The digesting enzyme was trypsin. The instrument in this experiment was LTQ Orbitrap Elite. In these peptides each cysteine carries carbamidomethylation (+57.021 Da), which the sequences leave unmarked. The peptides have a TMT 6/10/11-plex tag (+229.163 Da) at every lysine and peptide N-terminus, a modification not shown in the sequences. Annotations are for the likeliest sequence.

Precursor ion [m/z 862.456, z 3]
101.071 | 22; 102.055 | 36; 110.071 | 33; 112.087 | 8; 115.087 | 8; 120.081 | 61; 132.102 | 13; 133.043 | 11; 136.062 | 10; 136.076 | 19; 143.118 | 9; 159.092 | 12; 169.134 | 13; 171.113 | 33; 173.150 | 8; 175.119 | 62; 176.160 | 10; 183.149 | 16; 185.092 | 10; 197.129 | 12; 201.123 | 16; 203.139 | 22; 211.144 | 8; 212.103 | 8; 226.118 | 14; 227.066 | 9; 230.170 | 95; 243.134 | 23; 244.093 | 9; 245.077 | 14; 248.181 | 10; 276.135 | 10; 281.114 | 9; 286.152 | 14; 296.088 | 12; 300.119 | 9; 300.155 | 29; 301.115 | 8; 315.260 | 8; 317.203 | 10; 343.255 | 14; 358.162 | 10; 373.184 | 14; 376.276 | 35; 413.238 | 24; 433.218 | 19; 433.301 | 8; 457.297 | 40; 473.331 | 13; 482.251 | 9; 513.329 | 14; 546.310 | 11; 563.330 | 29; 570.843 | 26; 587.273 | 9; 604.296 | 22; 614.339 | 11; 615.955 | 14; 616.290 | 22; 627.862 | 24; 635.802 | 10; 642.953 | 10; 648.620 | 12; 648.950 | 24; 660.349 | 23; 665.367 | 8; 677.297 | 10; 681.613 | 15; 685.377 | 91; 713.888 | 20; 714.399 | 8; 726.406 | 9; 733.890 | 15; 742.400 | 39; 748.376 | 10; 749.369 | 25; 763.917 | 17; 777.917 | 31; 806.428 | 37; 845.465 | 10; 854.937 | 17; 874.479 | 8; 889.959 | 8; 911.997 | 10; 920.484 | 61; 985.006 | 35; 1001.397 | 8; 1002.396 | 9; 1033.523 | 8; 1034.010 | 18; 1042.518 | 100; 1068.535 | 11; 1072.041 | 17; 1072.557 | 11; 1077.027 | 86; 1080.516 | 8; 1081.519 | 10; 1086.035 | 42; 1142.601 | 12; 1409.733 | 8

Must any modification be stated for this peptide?
Negative.

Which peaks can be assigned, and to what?
102.055 (imm. E) | 132.102 (y(1)) | 203.139 (y(2)) | 230.170 (intact tag) | 244.093 (int(AGD)) | 301.115 (int(DGGA)) | 315.260 (a(1)) | 343.255 (b(1)) | 358.162 (int(DLE)) | 457.297 (b(2)) | 513.329 (b(5)(2+)) | 570.843 (b(6)(2+)) | 627.862 (b(7)(2+)) | 685.377 (b(8)(2+)) | 713.888 (b(9)(2+)) | 733.890 (b(10)-NH3(2+)) | 742.400 (b(10)(2+)) | 748.376 (y(20)(3+)) | 777.917 (b(11)(2+)) | 806.428 (b(12)(2+)) | 854.937 (b(13)-H2O(2+)) | 920.484 (b(14)(2+)) | 985.006 (b(15)(2+)) | 1033.523 (b(16)-H2O(2+)) | 1034.010 (b(16)-NH3(2+)) | 1042.518 (b(16)(2+)) | 1077.027 (b(17)-H2O(2+)) | 1086.035 (b(17)(2+)) | 1409.733 (b(9)-NH3)

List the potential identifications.
LNPNKDNDGGAGDLEDSLVAL [99%]